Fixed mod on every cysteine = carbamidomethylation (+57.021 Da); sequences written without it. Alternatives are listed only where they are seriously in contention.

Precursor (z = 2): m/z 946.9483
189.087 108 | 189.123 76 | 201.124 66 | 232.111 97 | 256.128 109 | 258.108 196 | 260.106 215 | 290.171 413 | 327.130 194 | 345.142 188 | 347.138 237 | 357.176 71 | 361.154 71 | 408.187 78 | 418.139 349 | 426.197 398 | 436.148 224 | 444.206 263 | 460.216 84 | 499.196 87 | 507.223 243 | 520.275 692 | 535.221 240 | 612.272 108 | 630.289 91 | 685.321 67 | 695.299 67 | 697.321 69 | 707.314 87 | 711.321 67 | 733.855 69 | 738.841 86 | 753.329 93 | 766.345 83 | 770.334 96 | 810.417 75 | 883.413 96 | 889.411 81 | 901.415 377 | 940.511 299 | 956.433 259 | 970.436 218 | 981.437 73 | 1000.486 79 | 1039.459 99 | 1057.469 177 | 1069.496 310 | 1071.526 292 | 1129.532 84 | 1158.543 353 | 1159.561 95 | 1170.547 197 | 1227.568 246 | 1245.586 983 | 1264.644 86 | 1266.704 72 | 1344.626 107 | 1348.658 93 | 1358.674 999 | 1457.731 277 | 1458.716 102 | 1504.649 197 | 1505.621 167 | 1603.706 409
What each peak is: 189.123: y2 +GL, 290.171: y3 +T, 901.415: y8, 1000.486: y9 +V, 1071.526: y10 +A, 1158.543: y11 +S, 1245.586: y12 +S, 1358.674: y13 +L, 1457.731: y14 +V, 189.087: b2 +ST, 436.148: b4 +SC, 535.221: b5 +V, 1129.532: b11, 1344.626: b13 +SQ, 1504.649: b14 +C, 1603.706: b15 +V, 883.413: y8-H2O, 1227.568: y12-H2O, 258.108: b3-H2O, 418.139: b4-H2O, 630.289: b6-H2O, 507.223: a5, 201.124: int. LS, 232.111: int. CV-CO, 260.106: int. CV, 347.138: int. SCV, 361.154: int. CVT
Shortlist:
- STSCVLSSAVHSQCVTGL [high, 99%]
Modifications: only the fixed ones | Elemental formula: C76H129N23O29S2 | Theoretical neutral mass: 1891.8768 Da | Mass error: +2.8 ppm | Intensity explained: 57% | Protein match: Methylosome protein WDR77 (WDR77, Q9BQA1) | Position in protein: 244-261

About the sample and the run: Sample source (organism): Homo sapiens. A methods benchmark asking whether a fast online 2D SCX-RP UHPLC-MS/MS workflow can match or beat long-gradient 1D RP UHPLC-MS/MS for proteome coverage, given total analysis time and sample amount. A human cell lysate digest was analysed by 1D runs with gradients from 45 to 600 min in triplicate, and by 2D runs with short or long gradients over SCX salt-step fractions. Sample conditions: run type: fraction series; material: cell lysate tryptic digest; method: 2D SCX-RP UHPLC-MS/MS, long gradients; fraction: SCX 20 mM salt step. Note that fragmentation was by HCD.